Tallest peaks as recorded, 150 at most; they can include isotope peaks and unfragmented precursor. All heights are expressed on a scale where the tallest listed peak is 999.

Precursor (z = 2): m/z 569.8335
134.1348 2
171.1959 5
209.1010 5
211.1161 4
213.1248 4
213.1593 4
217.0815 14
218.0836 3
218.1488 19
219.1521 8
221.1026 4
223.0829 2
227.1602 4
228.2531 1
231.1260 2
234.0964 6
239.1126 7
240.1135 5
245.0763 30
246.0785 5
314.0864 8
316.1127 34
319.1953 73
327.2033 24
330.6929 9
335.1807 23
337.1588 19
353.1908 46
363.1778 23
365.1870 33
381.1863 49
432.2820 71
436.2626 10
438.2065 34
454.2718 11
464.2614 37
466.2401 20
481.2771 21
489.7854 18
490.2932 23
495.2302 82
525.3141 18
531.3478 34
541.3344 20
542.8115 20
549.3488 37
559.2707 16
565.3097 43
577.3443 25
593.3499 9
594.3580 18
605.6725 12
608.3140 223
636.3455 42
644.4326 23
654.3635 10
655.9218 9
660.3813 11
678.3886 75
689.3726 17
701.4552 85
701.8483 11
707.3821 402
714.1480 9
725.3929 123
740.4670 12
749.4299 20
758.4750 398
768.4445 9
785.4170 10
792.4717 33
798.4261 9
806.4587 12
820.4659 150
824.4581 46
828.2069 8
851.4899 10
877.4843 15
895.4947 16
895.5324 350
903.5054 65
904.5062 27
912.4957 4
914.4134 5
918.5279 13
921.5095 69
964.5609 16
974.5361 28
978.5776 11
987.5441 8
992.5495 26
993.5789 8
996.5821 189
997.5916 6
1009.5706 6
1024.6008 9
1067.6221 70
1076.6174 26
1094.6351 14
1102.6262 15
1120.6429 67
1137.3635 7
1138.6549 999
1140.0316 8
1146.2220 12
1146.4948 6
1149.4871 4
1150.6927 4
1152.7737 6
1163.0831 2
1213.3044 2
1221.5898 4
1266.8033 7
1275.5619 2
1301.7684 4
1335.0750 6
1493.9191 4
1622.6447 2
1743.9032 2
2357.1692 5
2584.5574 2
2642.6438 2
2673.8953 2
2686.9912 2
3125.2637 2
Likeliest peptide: AATHGGIVITAK
Reliability: 99%
Competing matches: none
Modifications: none | Elemental formula: C50H87N15O15 | Calculated monoisotopic mass: 1137.6506 Da | Share of listed intensity explained: 74% | Protein's organism: Mus musculus | Precursor neutral mass: 1137.652 Da | Residues the ladder does not order: none
Fragment annotation: 213.1593 internal IV, 218.1488 y2, 239.1126 b6-H2O²⁺, 319.1953 y3, 327.2033 internal GGIV, 353.1908 a4, 363.1778 b4-H2O, 381.1863 b4, 432.2820 y4, 438.2065 b5, 489.7854 y10-H2O²⁺, 495.2302 b6, 531.3478 y5, 608.3140 b7, 644.4326 y6, 689.3726 b8-H2O, 701.4552 y7, 707.3821 b8, 740.4670 y8-H2O, 758.4750 y8, 792.4717 a9, 820.4659 b9, 895.5324 y9, 903.5054 b10-H2O, 904.5062 b10-H2O isotope, 921.5095 b10, 964.5609 a11, 974.5361 b11-H2O, 978.5776 y10-H2O, 992.5495 b11, 996.5821 y10, 997.5916 y10 isotope, 1067.6221 y11, 1138.6549 p

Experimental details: Material from Mus musculus was analysed. The sample: treatment: proximity-dependent biotinylation of Lima1 interactors; extract: anti-biotin antibody enrichment of biotinylated peptides. The peptides come from proteins digested with trypsin. The spectra were recorded on timsTOF Pro. Processing: isotope clusters collapsed and converted to charge 1; other peaks left as measured.